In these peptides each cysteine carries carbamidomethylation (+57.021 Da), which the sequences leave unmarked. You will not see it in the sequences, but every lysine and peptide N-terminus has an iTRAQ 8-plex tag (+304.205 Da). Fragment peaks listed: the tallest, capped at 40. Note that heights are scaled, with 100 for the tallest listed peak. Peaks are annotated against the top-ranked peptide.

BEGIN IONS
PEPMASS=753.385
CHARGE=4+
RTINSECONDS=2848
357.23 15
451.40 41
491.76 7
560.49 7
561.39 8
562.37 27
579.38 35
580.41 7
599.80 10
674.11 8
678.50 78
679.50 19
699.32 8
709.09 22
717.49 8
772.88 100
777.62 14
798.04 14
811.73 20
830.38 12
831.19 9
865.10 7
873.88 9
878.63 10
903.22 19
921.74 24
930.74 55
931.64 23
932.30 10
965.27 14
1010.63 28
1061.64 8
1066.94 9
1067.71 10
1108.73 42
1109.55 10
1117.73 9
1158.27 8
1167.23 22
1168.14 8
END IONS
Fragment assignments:
y1 451.40
y2 579.38
y3 678.50
y4 777.62
y5 878.63
b10^2 772.88
b11^2 830.38
b12^2 873.88
b13^2 930.74
b14^2 1010.63
b15^2 1066.94
b16^2 1117.73
b17^2 1167.23
y2-H2O 561.39
y2-NH3 562.37
y13-H2O^2 903.22
b12-H2O^2 865.10
b13-H2O^2 921.74
b16-H2O^2 1108.73
b17-H2O^2 1158.27
y2 iso1 580.41
y3 iso1 679.50
Ranked matches:
1) M[Oxidation]GFCTDREDINSLCLTVVQK [99%]
PTMs: oxidation on M1; Formula: C113[13C]14H212N34[15N]2O41S3; Theoretical neutral mass: 3009.5183 Da; Matched intensity: 74%; Backbone bonds with an ion: 10 of 19; Neutral mass: 3009.511 Da

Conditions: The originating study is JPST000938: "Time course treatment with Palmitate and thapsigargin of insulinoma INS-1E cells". Sample: Rattus rattus. Recorded for this sample: material: INS-1E insulinoma cells; strain: INS-1E. Digestion of the proteins employed trypsin. MS2 spectra: CID, acquired on LTQ Orbitrap Velos. MS2 resolution: low (0.5 m/z tolerance).